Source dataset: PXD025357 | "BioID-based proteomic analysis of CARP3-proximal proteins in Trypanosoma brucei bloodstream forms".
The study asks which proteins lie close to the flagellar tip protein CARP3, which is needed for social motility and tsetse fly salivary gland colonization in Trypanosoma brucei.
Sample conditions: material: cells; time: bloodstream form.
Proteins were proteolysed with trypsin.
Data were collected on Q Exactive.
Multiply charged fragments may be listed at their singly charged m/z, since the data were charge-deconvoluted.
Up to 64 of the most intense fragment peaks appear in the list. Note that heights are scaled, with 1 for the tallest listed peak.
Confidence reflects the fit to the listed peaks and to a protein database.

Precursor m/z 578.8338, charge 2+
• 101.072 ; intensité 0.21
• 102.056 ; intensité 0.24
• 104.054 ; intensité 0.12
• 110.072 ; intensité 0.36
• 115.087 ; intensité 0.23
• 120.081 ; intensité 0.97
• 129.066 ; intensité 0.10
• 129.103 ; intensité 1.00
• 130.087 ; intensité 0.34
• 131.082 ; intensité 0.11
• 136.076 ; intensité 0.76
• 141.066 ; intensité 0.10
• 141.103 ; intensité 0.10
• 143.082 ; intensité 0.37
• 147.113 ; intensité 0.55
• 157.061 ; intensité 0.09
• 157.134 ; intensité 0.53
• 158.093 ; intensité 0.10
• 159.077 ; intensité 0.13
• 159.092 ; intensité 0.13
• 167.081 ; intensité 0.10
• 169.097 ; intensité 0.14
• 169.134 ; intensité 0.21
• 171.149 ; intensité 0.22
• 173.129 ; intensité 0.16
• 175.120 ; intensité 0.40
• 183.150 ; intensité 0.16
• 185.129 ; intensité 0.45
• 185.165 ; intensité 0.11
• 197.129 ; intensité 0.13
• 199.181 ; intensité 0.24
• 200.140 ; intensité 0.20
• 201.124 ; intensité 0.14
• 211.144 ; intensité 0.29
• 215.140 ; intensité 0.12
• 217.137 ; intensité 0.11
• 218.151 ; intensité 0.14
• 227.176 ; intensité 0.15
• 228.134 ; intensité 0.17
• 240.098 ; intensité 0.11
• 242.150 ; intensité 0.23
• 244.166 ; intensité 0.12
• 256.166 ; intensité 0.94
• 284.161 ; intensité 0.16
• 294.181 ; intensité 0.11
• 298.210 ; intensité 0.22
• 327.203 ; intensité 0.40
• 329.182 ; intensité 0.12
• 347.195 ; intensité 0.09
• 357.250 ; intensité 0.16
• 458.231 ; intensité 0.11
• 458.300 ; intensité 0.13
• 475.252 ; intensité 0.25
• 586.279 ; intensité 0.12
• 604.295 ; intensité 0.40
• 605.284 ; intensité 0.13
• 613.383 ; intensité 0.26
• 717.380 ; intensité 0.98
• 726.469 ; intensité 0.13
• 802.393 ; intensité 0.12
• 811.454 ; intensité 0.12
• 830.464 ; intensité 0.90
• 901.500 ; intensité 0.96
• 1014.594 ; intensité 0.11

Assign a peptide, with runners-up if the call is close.
AALALLEQEAK
Reliability: confident

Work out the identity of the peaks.
101.072 = imm. Q, 102.056 = imm. E, 115.087 = a2, 129.103 = y1-H2O, 130.087 = y1-NH3, 143.082 = b2, 147.113 = y1, 157.134 = internal AL-CO, 185.129 = internal AL, 199.181 = internal LL-CO, 200.140 = y2-H2O, 201.124 = y2-NH3, 218.151 = y2, 227.176 = internal LL, 256.166 = b3, 327.203 = b4, 329.182 = y3-H2O, 347.195 = y3, 458.231 = y4-NH3, 475.252 = y4, 586.279 = y5-H2O, 604.295 = y5, 717.380 = y6, 830.464 = y7, 901.500 = y8, 1014.594 = y9

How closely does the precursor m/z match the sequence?
Taking 578.8322 as the calculated m/z, the error equals +2.7 ppm.

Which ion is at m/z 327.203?
For m/z 327.203, the assignment is b4: the first 4 residues (AALA), charge 1+.

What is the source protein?
WW domain-containing protein (Tb08.5H5.350, Q57UK1), residues 205 to 215.